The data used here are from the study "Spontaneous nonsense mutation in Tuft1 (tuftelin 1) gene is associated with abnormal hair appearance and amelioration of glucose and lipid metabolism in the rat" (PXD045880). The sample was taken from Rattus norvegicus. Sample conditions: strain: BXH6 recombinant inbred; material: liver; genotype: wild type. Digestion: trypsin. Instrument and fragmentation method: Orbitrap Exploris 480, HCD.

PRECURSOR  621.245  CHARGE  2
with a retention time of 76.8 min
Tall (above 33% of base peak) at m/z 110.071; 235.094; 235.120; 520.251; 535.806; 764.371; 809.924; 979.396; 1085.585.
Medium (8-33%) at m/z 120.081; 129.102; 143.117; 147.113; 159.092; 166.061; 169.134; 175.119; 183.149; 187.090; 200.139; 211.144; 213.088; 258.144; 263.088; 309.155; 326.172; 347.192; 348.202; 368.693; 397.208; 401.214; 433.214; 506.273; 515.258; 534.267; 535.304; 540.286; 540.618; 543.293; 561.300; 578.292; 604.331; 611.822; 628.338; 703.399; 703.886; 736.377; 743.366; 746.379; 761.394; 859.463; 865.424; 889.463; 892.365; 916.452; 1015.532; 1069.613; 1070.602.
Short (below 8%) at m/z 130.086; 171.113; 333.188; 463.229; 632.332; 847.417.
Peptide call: C[+45.9877]LSC[+45.9877]DLNPER
Est. probability: 99%
Theoretical neutral mass: 1240.4709 Da
Explained intensity: 27%
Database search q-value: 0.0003
Taxon: Rattus norvegicus
Order not fixed by the main ion series: C1-L2, P8-E9
Labelled peaks: 175.119 y1, 401.214 y3, 515.258 y4, 628.338 y5, 743.366 y6, 892.365 y7, 979.396 y8, 263.088 b2, 235.094 a2
Further peaks fit a co-eluting peptide: AVPLINAIDTGR (2+, m/z 620.36): 171.113 b2, 333.188 y3, 561.300 y5, 632.332 y6, 746.379 y7, 859.463 y8